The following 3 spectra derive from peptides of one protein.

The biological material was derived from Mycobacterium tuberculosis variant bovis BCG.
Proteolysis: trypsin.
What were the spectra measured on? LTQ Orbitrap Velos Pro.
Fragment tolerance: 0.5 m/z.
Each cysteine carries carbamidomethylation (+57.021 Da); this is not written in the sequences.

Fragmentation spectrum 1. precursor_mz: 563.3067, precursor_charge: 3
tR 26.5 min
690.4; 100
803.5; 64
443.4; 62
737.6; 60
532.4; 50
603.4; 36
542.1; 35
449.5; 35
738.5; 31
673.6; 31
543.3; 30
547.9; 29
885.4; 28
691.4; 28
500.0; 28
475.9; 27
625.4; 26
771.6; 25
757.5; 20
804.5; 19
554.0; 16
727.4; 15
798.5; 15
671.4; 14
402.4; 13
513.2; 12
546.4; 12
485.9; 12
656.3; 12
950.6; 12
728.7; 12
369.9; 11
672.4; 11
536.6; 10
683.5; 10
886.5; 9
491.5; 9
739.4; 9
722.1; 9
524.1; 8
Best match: DVKPANIM[Oxidation]ISATNAVK (secure)
Ions assigned: 603.4: y6, 690.4: y7, 803.5: y8, 402.4: y8++, 950.6: y9, 475.9: y9++, 673.6: y13++, 737.6: y14++, 625.4: b6, 369.9: b7++, 885.4: b8, 443.4: b8++, 500.0: b9++, 722.1: b14++, 771.6: b15++, 532.4: y5 or y10++, 691.4: y7 13C, 804.5: y8 13C, 886.5: b8 13C

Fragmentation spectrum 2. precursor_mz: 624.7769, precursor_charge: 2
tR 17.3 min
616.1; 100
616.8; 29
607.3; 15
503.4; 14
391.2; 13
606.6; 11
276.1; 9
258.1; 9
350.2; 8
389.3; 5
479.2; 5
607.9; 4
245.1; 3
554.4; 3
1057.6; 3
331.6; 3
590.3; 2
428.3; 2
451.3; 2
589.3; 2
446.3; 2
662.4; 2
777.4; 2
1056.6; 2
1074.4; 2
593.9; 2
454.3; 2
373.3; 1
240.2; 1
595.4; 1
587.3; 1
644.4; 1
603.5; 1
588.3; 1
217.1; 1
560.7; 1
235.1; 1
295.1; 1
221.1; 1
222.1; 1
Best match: QDLDDTDRDR (secure)
Ions assigned: 331.6: y5++, 389.3: y6++, 503.4: y8++, 428.3: y3-H2O, 1057.6: b9-NH3, 616.1: parent-H2O++

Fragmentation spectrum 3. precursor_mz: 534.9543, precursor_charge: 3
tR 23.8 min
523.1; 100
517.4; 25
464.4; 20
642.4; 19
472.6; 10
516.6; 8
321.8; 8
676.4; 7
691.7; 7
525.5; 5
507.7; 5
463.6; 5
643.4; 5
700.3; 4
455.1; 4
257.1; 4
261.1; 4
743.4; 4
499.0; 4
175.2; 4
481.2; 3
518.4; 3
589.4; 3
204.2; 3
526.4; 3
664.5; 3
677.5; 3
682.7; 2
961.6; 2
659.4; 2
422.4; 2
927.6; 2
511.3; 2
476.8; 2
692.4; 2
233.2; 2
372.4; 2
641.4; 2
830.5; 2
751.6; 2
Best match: FKQANSPSTPELVGK (secure)
Ions assigned: 204.2: y2, 642.4: y6, 321.8: y6++, 743.4: y7, 372.4: y7++, 830.5: y8, 927.6: y9, 464.4: y9++, 507.7: y10++, 664.5: y13++, 589.4: b5, 676.4: b6, 961.6: b9, 481.2: b9++, 659.4: b6-NH3, 472.6: b9-H2O++ or b9-NH3++, 643.4: y6 13C, 677.5: b6 13C

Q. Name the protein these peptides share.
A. Serine/threonine-protein kinase PknB (pknB, P9WI81).

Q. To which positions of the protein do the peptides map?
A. DVKPANIMISATNAVK (138-153), QDLDDTDRDR (315-324), FKQANSPSTPELVGK (452-466).

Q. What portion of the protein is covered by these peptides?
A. Sequence coverage: 41/626 residues, 7%.